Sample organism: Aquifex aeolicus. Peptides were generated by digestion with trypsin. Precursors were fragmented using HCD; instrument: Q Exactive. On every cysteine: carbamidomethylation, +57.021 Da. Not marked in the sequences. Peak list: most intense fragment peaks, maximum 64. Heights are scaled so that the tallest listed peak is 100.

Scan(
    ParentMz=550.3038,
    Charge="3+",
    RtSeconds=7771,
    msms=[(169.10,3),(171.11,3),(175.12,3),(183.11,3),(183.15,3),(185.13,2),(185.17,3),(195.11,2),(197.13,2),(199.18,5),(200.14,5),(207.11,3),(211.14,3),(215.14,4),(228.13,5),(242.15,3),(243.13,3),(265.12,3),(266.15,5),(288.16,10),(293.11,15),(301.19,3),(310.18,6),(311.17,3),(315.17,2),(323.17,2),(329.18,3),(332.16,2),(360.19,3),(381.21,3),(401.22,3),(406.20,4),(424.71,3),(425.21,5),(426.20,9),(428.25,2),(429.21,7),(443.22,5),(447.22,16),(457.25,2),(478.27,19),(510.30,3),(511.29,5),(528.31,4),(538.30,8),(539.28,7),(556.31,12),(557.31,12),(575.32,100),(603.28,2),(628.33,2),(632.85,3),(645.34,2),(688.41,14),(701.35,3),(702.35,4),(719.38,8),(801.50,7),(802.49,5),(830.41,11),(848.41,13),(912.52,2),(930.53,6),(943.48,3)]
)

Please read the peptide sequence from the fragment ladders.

Precursor m/z 550.3038 at 3+ works out to 1647.890 Da neutral mass.

Here is the y series, read from the C-terminus and starting from water plus a proton (19.018):
y2 310.18: +291.16 = a gap consistent with K + Y
y3 381.21: +71.03 = A
y4 478.27: +97.06 = P
y5 575.32: +97.05 = P
y6 688.41: +113.09 = L/I
y8 930.53: +242.12 = a gap consistent with E + L/I, or K + N, or N + Q
Difference between MH+ and the last y ion: 718.37 = residues left unassigned

b ions read from the N-terminal end; the starting point is a proton (1.007):
b2 228.13: +227.12 = a gap consistent with A + R, or L/I + N, or Q + V
b3 315.17: +87.04 = S
b(n) 443.22: +128.05 = a gap consistent with Q, or A + G
b(n) 556.31: +113.09 = L/I
b(n) 719.38: +163.07 = Y
b(n) 848.41: +129.03 = E

Between the cleavages of b 848.41 and y 688.41, by the precursor mass: 113.08 = L/I

These steps get as far as [227.12 Da]S[128.05 Da]LYELLPPA[291.16 Da], leaving the gaps open. L is written for L/I.

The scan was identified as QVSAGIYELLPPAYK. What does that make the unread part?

Gap 227.12 -> QV (227.127)
Gap 128.05 -> AG (128.059)
Gap 291.16 -> YK (291.158)
Total: 1647.887 Da calculated, 1647.890 Da from the precursor.

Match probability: 99%
Assigned peaks:
y5 575.32
y4 478.27
int(YE) 293.11
y6 688.41
b8 848.41
b6 556.31
b8-H2O 830.41
y5^2 288.16
b5-NH3 426.20
b6-H2O 538.30
b7 719.38
b6-NH3 539.28
int(PPAY) 429.21
y2 310.18
y8 930.53
int(PPA) 266.15
b5-H2O 425.21
b5 443.22
a2 200.14
b2 228.13
a6 528.31
int(EL-CO) 215.14
b7-NH3 702.35
int(IYE) 406.20
b9-H2O 943.48
int(PA) 169.10
int(EL) 243.13
b7-H2O 701.35
int(LP) 211.14
int(SAGI) 329.18
int(AGI) 242.15
y3 381.21
int(GI) 171.11
int(YE-CO) 265.12
int(LP-CO) 183.15
int(PAY) 332.16
y8-H2O 912.52
b3 315.17
int(PP) 195.11